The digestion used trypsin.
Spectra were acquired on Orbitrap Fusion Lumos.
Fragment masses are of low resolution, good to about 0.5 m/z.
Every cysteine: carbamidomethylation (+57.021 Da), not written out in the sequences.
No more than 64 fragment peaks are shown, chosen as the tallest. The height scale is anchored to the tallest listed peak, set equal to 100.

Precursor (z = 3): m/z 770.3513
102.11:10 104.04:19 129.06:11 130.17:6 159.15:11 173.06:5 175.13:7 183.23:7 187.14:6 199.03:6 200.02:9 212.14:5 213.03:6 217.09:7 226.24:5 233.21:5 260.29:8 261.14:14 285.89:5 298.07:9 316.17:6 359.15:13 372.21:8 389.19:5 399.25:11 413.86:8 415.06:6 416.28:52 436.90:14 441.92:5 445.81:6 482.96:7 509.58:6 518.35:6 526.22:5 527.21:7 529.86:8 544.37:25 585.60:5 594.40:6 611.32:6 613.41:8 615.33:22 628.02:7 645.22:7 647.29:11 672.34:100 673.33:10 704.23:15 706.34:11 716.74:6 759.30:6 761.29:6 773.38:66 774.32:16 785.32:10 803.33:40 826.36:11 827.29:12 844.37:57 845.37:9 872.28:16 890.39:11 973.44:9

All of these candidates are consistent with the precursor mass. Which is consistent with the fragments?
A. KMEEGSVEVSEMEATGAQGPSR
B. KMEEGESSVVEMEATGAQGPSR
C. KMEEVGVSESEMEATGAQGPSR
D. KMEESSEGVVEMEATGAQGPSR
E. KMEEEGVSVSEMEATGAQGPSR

Option E: KMEEEGVSVSEMEATGAQGPSR. The counts of b and y ions that match are 16 for A, 16 for B, 13 for C, 14 for D and 18 for E.

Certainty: 99%
Marked peaks: 175.13 y1, 359.15 y3, 416.28 y4, 544.37 y5, 615.33 y6, 672.34 y7, 773.38 y8, 844.37 y9, 973.44 y10, 389.19 b3, 518.35 b4, 647.29 b5, 704.23 b6, 890.39 b8, 445.81 b8^2, 399.25 y4-NH3, 526.22 y5-H2O, 527.21 y5-NH3, 826.36 y9-H2O, 372.21 b3-NH3, 785.32 b7-H2O, 872.28 b8-H2O, 803.33 b7 or y16^2, 104.04 M immonium, 673.33 y7 13C, 774.32 y8 13C, 845.37 y9 13C